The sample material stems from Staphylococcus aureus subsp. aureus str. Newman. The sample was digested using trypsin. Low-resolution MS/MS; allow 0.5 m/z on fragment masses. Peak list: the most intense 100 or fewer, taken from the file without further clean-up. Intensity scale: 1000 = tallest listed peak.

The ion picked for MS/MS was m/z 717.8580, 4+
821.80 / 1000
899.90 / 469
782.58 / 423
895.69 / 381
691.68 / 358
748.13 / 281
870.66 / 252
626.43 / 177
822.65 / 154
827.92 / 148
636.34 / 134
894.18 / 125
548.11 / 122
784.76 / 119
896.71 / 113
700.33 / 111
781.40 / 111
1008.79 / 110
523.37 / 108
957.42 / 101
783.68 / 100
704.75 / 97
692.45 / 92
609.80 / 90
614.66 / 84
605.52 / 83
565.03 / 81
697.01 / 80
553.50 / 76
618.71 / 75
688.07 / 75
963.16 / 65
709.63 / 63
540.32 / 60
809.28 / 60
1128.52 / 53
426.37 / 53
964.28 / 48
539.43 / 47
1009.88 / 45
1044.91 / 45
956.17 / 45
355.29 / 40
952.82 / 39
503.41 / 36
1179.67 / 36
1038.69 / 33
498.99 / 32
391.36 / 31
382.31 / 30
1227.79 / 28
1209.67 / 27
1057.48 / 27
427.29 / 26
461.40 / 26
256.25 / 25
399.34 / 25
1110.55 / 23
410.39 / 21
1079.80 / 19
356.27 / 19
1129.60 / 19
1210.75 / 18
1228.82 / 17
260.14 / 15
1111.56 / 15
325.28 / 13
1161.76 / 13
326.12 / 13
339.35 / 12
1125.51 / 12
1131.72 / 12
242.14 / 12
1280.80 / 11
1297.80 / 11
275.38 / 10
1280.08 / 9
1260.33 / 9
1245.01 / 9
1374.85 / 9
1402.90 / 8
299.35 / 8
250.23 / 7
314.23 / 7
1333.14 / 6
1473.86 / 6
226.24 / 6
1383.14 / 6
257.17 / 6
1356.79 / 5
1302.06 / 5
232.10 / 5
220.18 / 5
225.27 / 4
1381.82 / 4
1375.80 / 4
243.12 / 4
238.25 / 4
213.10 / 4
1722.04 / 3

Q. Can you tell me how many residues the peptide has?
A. A total of 26 residues.

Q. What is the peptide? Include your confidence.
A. DGSEETHEADGVFIYIGMK[+8.0142]PLTAPFK[+8.0142] [high, 99%]

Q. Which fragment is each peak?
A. y3 (399.34) | y7 (781.40) | y7 2+ (391.36) | y11 2+ (609.80) | y12 2+ (691.68) | y13 2+ (748.13) | y13 3+ (498.99) | y14 2+ (821.80) | y14 3+ (548.11) | y17 2+ (957.42) | y21 3+ (784.76) | y22 3+ (827.92) | y23 3+ (870.66) | b9 (956.17) | b11 (1128.52) | b11 2+ (565.03) | b12 2+ (614.66) | b13 2+ (688.07) | b12-H2O 2+ (605.52) | y16 2+ or y24 3+ (899.90) | b11 isotope (1129.60)

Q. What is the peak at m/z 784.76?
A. m/z 784.76 is y21 3+: the last 21 residues (THEADGVFIYIGMKPLTAPFK), charge 3+.

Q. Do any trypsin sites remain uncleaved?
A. No site was missed.

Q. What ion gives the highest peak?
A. The ion at m/z 821.80 is y14 2+, corresponding to the last 14 residues (FIYIGMKPLTAPFK), charge 2+.